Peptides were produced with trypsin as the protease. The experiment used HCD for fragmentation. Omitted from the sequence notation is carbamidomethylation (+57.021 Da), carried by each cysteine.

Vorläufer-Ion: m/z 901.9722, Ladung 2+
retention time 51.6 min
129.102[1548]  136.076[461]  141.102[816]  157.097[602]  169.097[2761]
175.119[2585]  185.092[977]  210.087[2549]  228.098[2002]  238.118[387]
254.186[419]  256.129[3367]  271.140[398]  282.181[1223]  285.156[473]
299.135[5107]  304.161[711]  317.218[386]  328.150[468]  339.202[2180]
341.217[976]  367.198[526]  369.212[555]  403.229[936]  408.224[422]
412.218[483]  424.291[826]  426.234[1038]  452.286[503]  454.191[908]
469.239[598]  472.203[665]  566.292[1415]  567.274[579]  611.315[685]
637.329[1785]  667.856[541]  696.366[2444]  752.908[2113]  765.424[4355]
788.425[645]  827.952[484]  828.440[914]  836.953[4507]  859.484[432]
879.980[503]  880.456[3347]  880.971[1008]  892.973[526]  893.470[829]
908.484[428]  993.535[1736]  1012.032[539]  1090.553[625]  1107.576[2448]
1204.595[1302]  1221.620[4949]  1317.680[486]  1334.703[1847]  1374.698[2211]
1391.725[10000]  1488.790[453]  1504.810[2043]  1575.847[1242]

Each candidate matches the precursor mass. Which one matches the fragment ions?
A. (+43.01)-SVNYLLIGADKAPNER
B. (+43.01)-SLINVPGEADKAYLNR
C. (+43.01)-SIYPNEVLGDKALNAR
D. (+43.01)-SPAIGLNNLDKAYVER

D.

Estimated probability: 99%
Assigned peaks:
y1	175.119
y2	304.161
y3	403.229
y4	566.292
y5	637.329
y6	765.424
y7	880.456
y8	993.535
y9	1107.576
y10	1221.620
y10^2	611.315
y11	1334.703
y11^2	667.856
y12	1391.725
y13	1504.810
y13^2	752.908
y14	1575.847
y14^2	788.425
y15^2	836.953
b2	228.098
b3	299.135
b4	412.218
b5	469.239
b7	696.366
y9-NH3	1090.553
y10-NH3	1204.595
y11-NH3	1317.680
y12-NH3	1374.698
y15-H2O^2	827.952
y15-NH3^2	828.440
b2-H2O	210.087
a3	271.140
parent-H2O^2	892.973
internal PA-CO	141.102
internal PA	169.097
internal PAI	282.181
internal GLN	285.156
internal PAIG	339.202
internal PAIGL	452.286
immonium Y	136.076
parent-H2O^2 M+1	893.470